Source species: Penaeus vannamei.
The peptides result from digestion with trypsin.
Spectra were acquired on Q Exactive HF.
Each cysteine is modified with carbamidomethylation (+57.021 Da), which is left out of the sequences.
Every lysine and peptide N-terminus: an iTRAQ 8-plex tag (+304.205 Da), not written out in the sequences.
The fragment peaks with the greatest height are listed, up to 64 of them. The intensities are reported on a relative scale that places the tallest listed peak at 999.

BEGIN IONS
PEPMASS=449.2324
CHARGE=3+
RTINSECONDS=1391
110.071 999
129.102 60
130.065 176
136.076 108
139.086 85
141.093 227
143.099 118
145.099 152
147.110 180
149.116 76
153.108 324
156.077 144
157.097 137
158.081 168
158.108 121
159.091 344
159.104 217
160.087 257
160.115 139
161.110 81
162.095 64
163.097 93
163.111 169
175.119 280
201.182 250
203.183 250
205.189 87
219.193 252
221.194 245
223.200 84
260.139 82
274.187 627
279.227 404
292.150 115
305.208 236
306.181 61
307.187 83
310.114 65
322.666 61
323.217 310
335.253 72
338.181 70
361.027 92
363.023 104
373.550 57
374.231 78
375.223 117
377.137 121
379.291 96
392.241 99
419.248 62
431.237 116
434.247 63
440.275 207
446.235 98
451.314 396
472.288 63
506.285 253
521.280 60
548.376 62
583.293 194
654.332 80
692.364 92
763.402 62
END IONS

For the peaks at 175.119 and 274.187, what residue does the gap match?
Delta = 99.068; match: valine (V) (residue mass 99.068).

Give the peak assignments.
110.07 imm. H; 159.09 imm. W; 175.12 y1+; 274.19 y2+; 292.15 y5++; 310.11 internal HGD; 392.24 b1+; 446.24 y4+; 506.29 b2+; 583.29 y5+; 654.33 y6+; 692.36 b3+; 763.40 b4+

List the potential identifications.
SNWAHGDVR
Est. probability: 99%

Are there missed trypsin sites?
No missed sites.

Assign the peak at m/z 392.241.
Assignment for m/z 392.241: b1+, i.e. the first residue (S), charge 1+.

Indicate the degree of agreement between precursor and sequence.
The error is -6.5 ppm, given a calculated m/z of 449.2353.

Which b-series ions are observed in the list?
b1, b2, b3 and b4.